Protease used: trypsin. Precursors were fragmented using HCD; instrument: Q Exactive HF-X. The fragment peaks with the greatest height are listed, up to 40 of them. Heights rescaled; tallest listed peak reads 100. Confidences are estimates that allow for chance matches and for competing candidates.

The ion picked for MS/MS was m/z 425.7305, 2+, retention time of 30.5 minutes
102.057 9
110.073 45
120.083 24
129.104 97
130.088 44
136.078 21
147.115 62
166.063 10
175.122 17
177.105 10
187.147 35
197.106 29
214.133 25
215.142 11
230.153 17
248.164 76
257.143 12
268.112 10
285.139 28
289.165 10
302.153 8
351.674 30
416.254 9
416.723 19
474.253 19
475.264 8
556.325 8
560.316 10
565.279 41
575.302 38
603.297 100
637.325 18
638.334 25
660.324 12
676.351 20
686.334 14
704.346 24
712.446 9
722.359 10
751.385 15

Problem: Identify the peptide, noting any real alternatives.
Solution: GRPYETK 95%

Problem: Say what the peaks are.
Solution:
147.115  y(1) +K
248.164  y(2) +T
637.325  y(5) +PYE
214.133  b(2) +GR
474.253  b(4) +PY
603.297  b(5) +E
302.153  b(5)++
704.346  b(6) +T
129.104  y(1)-H2O
130.088  y(1)-NH3
230.153  y(2)-H2O
197.106  b(2)-NH3
686.334  b(6)-H2O
575.302  a(5)
676.351  a(6)
416.723  parent-H2O++
102.057  immonium E
136.078  immonium Y

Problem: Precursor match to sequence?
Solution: The theoretical value, m/z 425.7245, yields a relative error of +14.1 ppm.